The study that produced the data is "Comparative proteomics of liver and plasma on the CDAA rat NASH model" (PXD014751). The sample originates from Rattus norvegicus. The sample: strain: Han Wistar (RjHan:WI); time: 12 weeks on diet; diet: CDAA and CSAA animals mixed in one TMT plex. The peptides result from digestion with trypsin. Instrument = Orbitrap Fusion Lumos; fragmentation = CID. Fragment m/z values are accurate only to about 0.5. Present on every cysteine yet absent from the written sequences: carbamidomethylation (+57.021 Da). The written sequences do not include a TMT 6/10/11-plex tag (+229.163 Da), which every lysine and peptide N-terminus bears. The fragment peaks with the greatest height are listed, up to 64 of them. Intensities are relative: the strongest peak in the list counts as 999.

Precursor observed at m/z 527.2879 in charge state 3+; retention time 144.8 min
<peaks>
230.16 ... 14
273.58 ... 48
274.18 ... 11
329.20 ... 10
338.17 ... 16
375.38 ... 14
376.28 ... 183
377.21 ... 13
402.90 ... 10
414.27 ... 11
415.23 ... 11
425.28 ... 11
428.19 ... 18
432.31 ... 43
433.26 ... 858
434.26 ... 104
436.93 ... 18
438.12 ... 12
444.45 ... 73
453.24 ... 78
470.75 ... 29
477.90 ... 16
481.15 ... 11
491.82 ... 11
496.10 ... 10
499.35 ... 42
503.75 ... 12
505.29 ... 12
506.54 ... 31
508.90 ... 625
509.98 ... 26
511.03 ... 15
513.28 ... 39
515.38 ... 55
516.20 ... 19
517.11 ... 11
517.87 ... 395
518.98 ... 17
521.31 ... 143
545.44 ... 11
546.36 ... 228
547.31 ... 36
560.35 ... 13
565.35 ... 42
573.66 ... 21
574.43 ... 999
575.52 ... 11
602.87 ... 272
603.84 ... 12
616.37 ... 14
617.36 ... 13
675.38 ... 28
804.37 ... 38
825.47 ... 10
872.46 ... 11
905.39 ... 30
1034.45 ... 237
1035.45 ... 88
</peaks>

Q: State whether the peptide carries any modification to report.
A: No, none to report.

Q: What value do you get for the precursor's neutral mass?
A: The value is 1578.842 Da, the product of (m/z − 1.00728) and 3.

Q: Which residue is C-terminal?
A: Lysine, K.

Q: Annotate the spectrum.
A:
- y1 +K, 376.28
- y2 +G, 433.26
- y3 +L, 546.36
- y3 2+, 273.58
- b2 +WV, 515.38
- b4 +CE, 804.37
- b6 +TE, 1034.45
- b6 2+, 517.87
- b7 2+ +L, 574.43
- b8 2+ +G, 602.87
- b6-H2O 2+, 508.90
- b7-H2O 2+, 565.35
- precursor-H2O 3+, 521.31
- y1 13C, 377.21
- y2 13C, 434.26
- b2 13C, 516.20
- y3 13C, 547.31
- b6 13C, 1035.45

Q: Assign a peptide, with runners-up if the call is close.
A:
1. WVCETELGK (99%)

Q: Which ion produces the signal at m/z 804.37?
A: What appears at m/z 804.37 is b4, namely the first 4 residues (WVCE), charge 1+.

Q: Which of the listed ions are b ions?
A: b2, b4, b6, b7 and b8.

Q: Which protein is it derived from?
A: Asialoglycoprotein receptor 1 (Asgr1, P02706), residues 274 to 282.